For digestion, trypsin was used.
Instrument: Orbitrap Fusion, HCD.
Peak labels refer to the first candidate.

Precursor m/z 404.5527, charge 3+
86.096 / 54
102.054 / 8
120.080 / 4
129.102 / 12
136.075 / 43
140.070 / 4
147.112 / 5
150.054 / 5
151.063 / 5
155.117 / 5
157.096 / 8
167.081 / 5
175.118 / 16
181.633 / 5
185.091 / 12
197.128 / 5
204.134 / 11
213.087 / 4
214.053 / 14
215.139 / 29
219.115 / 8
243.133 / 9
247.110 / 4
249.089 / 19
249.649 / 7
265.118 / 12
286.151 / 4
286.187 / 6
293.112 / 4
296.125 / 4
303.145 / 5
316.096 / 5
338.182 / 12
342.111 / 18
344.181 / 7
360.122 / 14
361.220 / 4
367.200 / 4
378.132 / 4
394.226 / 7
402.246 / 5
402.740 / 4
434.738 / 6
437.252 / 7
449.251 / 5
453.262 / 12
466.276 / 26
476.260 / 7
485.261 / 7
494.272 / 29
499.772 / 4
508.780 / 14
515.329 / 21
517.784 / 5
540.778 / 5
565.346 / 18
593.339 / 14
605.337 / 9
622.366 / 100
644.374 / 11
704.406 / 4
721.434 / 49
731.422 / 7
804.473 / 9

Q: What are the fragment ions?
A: 147.112 [y(1)]; 466.276 [y(3)]; 565.346 [y(4)]; 622.366 [y(5)]; 721.434 [y(6)]; 361.220 [y(6)++]; 434.738 [y(7)++]; 485.261 [y(8)++]; 243.133 [b(2)]; 344.181 [b(3)]; 129.102 [y(1)-H2O]; 286.187 [y(2)-NH3]; 449.251 [y(3)-NH3]; 605.337 [y(5)-NH3]; 704.406 [y(6)-NH3]; 804.473 [y(7)-CH4SO]; 402.740 [y(7)-CH4SO++]; 453.262 [y(8)-CH4SO++]; 476.260 [y(8)-H2O++]; 540.778 [y(9)-H2O++]; 215.139 [a(2)]; 157.096 [internal VG]; 219.115 [internal M(ox)V-CO]; 247.110 [internal M(ox)V]; 249.089 [internal TM(ox)]; 360.122 [internal ETM(ox)-H2O]; 378.132 [internal ETM(ox)]; 86.096 [Imm-L/I]; 102.054 [Imm-E]; 136.075 [Imm-Y]

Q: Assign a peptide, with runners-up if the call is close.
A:
#1 LETM(ox)VGVYRK - 99%

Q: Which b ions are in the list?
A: b2 and b3.

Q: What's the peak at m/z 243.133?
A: The identity of the m/z 243.133 peak is b(2): the first 2 residues (LE), charge 1+.